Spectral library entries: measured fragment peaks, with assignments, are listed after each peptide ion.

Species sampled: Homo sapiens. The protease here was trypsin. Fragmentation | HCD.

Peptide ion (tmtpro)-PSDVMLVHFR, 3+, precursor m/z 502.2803
110.0713   22 immonium H
116.0706   2
120.0807   4 immonium F
136.0754   2
155.1179   2
158.0921   3 y1-NH3+
166.0609   3
175.1187   21 y1+
181.0969   4
185.1646   3
187.1071   2
187.6403   3
190.0972   2
203.1209   2
217.1366   5 internal ML-CO
220.1078   2
230.1265   13 y3++
230.1706   3
237.1344   8 internal VH
245.1313   2 internal ML
257.1397   3 internal HF-CO
279.6605   3 y4++
285.1342   6 internal HF
293.6620   2
305.1607   5 y2-NH3+
305.2148   12 cleaved tag
312.1772   3
322.1870   13 y2+
350.2183   6 internal LVH
384.2031   3 internal VHF
392.2472   3
424.2096   2
442.2192   11 y3-NH3+
459.2455   29 y3+
468.2785   5
471.2896   6 b2-H2O+
474.3370   3
481.2566   2 internal MLVH
485.3051   2
489.2993   6 b2+
491.3170   3
505.3315   2
532.3420   2
541.2852   4 y4-NH3+
558.3133   37 y4+
586.3165   2 b3-H2O+
596.3365   5
603.3242   3
604.3262   100 b3+
620.3566   5
654.3715   3 y5-NH3+
671.3968   38 y5+
675.3991   5 a4+
703.3943   41 b4+
734.3991   12
785.4108   3 y6-NH3+
802.4369   25 y6+
806.4398   3 a5+
824.4473   2
834.4352   18 b5+
901.5059   4 y7+
904.5051   3
947.5224   3 b6+
1103.5612   3 y9+
Assignment confidence: 0.99

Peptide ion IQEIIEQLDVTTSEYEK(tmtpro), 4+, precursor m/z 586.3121
110.0713   35
119.0492   5
120.0807   17
136.0755   100 immonium Y
159.0913   5
171.0764   6 internal TS-H2O
175.1188   5
185.0921   6 internal TT-H2O
187.1075   10 internal DV-CO
189.0868   4 internal TS
194.6476   4
197.1282   6
199.0707   4 internal SE-H2O
201.1232   5 internal VT
203.1023   4 internal TT
215.1023   6 internal DV
215.1390   5 internal EI-CO
217.0817   7 internal SE
225.1235   6 b2-NH3+
227.7498   4
229.1185   5 internal LD
230.1713   5
240.0981   10 internal QE-H2O
241.0816   5
242.1499   24 b2+
243.1333   11 internal EI
247.1078   4
254.1129   5
258.1079   12 internal QE
265.1181   7 internal EY-CO
272.1238   4
281.6810   7 y2-H2O++
293.1127   4 internal EY
300.1185   4
305.2157   11 cleaved tag
323.2267   7
357.1764   4 internal QLD
371.1923   47 b3+
388.2891   7
399.1879   5
404.2827   4
418.2988   8
450.3178   6
451.3211   92 y1+
466.2642   4 b4-H2O+
484.2763   29 b4+
519.3478   6
531.3822   5
533.3309   4
538.3533   4
547.3423   6
550.3882   4
562.3554   14 y2-H2O+
564.4053   7
580.3631   34 y2+
597.3588   9 b5+
613.3201   4
634.8435   4
635.3456   4
646.4121   5
726.4048   5 b6+
743.4232   19 y3+
759.4938   6
854.4606   7 b7+
Assignment confidence: 0.99